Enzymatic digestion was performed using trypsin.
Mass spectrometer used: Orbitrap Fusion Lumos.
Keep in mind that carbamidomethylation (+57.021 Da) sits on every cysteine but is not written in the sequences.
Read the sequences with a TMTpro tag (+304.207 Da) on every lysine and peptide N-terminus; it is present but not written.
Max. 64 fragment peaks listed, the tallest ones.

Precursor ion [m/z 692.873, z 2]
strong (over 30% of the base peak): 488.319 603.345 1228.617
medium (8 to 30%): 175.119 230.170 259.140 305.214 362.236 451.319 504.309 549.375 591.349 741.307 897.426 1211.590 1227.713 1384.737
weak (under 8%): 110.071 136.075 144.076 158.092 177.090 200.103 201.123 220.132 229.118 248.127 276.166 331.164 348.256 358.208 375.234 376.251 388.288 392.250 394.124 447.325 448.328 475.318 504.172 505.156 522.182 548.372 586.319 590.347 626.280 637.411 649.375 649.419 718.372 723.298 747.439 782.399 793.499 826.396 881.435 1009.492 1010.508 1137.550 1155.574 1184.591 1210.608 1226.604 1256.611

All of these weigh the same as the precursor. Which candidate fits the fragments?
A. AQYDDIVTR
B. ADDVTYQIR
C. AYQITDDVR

A, that is, AQYDDIVTR. Series b and y, matched ions: 13 for A, 4 for B and 5 for C.

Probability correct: 99%
Fragment matches: 175.119 -> y1 | 276.166 -> y2 | 375.234 -> y3 | 488.319 -> y4 | 603.345 -> y5 | 718.372 -> y6 | 881.435 -> y7 | 1009.492 -> y8 | 376.251 -> b1 | 504.309 -> b2 | 782.399 -> b4 | 897.426 -> b5 | 1010.508 -> b6 | 158.092 -> y1-17 | 259.140 -> y2-17 | 358.208 -> y3-17 | 586.319 -> y5-17 | 348.256 -> a1 | 1384.737 -> precursor | 394.124 -> int(YDD) | 522.182 -> int(QYDD) | 136.075 -> imm. Y | 305.214 -> whole tag